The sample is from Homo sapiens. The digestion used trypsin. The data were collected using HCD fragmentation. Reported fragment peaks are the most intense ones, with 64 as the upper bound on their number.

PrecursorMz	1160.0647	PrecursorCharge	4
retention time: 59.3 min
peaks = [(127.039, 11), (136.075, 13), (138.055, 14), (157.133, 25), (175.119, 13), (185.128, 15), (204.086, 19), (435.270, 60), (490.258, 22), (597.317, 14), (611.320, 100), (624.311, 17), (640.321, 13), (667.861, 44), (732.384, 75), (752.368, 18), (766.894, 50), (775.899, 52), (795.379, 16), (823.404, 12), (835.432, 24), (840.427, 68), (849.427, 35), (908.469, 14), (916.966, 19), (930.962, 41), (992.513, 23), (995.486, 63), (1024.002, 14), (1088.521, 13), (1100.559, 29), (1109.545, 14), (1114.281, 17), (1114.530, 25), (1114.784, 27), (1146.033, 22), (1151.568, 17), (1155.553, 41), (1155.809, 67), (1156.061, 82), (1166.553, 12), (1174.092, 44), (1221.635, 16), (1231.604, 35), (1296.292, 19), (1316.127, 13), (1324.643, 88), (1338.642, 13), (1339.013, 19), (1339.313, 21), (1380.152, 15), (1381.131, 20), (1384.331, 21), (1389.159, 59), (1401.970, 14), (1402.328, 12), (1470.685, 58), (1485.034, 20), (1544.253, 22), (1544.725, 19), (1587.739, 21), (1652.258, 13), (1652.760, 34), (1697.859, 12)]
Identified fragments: y1 at 175.119; y3 at 435.270; y6 at 795.379; y7 at 908.469; y9 at 1166.553; y16^2+ at 992.513; y18^2+ at 1100.559; y19^2+ at 1174.092; y20^2+ at 1231.604; y22^2+ at 1324.643; y23^2+ at 1389.159; y24^2+ at 1470.685; y26^2+ at 1587.739; y27^2+ at 1652.258; y33^3+ at 1338.642; y34^3+ at 1384.331; y37^3+ at 1485.034; b2 at 185.128; b6 at 624.311; b7 at 752.368; b8 at 823.404; b9^2+ at 490.258; b11 at 1221.635; b11^2+ at 611.320; b12^2+ at 667.861; b13^2+ at 732.384; b14^2+ at 775.899; b15 at 1697.859; b15^2+ at 849.427; b16^2+ at 930.962; b17^2+ at 995.486; b18^2+ at 1024.002; b19^2+ at 1088.521; b20^2+ at 1146.033; y22-NH3^2+ at 1316.127; y23-H2O^2+ at 1380.152; b14-H2O^2+ at 766.894; b15-H2O^2+ at 840.427; a2 at 157.133; parent-H2O^4+ at 1155.553; parent-NH3^4+ at 1155.809; imm. Y at 136.075; parent-NH3^4+ iso1 at 1156.061; y27^2+ iso1 at 1652.760
ID: ALSSQHQARIEIESFYEGEDFSETLTRAKFEELNMDLFR (99%)
Modifications: none
Monoisotopic mass: 4636.2180 Da
Precursor error: +2.5 ppm
Explained intensity: 81%
Bonds covered: 23 of 38
Protein's organism: Homo sapiens
Observed mass: 4636.230 Da